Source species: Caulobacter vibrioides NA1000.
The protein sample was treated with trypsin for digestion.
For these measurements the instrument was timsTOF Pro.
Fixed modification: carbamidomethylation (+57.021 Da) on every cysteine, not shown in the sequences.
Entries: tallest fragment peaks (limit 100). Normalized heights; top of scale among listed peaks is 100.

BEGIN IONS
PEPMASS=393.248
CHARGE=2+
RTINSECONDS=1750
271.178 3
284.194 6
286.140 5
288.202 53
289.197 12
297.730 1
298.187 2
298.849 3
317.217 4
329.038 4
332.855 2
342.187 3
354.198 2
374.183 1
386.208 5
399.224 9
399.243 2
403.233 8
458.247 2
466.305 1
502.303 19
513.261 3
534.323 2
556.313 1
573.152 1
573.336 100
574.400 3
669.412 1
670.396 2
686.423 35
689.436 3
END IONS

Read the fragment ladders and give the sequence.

Precursor at m/z 393.248 and 2+, hence neutral mass 784.481 Da.

y series (read from the C-terminus; start 19.018, water plus a proton):
y2 288.202: +269.184 = a gap that fits L/I + R (order open)
y3 403.233: +115.031 = D
y4 502.303: +99.070 = V
y5 573.336: +71.033 = A
y6 686.423: +113.087 = L/I
From the last y ion to the intact peptide (MH+): 99.07 = V

Together the steps give VLAVD<gap 269.184>, with each open stretch written as its mass. Leu and Ile weigh the same, so both are written L.

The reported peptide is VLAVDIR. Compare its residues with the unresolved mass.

IR weighs 269.185, for the gap of 269.184.
Peptide mass: 784.481 Da (calculated).

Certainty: 99%
Peak annotations: 573.336 y5; 288.202 y2; 686.423 y6; 502.303 y4; 399.224 LAVD internal; 403.233 y3; 284.194 b3; 286.140 AVD internal; 386.208 y3-NH3; 271.178 y2-NH3; 556.313 y5-NH3